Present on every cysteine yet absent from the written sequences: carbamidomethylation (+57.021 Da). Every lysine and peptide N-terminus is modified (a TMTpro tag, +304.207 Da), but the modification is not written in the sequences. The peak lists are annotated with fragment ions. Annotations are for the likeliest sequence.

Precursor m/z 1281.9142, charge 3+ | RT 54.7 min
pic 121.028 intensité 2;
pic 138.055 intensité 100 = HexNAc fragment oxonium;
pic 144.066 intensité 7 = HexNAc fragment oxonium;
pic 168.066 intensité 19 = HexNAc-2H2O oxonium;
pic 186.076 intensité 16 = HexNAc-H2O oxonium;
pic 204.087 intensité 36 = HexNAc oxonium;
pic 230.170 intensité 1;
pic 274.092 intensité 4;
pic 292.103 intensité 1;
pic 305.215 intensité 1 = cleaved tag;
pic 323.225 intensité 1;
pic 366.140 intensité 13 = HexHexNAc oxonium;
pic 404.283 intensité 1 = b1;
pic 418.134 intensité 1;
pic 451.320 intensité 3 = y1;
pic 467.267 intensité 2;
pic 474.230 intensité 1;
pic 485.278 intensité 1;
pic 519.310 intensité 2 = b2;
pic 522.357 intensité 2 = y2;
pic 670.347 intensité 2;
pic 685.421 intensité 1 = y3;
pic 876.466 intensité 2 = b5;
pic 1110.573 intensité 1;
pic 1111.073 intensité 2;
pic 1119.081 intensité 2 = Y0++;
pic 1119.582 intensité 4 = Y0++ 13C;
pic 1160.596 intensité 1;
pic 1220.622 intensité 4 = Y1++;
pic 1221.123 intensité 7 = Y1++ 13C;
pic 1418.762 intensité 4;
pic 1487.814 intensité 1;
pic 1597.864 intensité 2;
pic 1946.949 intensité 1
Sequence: VDLEDFENNTAYAK plus an N-glycan near 1607 Da; its composition is open (very likely, 90%)

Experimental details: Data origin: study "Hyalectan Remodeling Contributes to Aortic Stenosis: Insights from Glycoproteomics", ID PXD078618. organism=Homo sapiens. The sample: material: aortic valve leaflet; extract: guanidine HCl extract, glycopeptide enriched (HILIC-Z); multiplexed groups: control valve, noncalcified and calcified regions of diseased valve, pooled reference. The protein sample was treated with trypsin for digestion. Precursors were fragmented using HCD; instrument: Orbitrap Ascend.